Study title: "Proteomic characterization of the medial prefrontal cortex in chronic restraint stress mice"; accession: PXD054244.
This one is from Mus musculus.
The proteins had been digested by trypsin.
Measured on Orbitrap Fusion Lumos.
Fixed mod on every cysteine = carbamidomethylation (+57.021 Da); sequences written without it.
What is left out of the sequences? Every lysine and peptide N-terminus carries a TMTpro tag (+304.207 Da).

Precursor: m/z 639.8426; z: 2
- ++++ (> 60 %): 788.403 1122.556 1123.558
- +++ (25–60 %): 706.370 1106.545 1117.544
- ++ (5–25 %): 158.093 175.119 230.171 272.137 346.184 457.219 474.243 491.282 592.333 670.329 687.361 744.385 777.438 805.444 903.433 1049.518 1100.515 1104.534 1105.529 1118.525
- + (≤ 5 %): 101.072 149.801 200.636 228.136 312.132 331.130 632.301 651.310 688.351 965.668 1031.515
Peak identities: y7 at 788.403; b4 at 706.370; y1 at 175.119; b2 at 491.282; y3 at 346.184; b5 at 805.444; y8 at 903.433; y6 at 687.361; y4 at 474.243; y1-NH3 at 158.093; y4-NH3 at 457.219; y6-NH3 at 670.329; b3 at 592.333; y2-NH3 at 272.137; imm Q at 101.072; b4-H2O at 688.351; internal VQ at 228.136
Matches:
* ADTNVQGNR (firm)
PTMs: only the fixed ones
Elemental formula: C45[13C]7H88N16[15N]2O19
Calculated monoisotopic mass: 1277.6649 Da
Intensity explained: 42%
Bonds covered: 7 of 8
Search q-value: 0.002
Precursor neutral mass: 1277.671 Da
Stretches of unproven order: G7-N8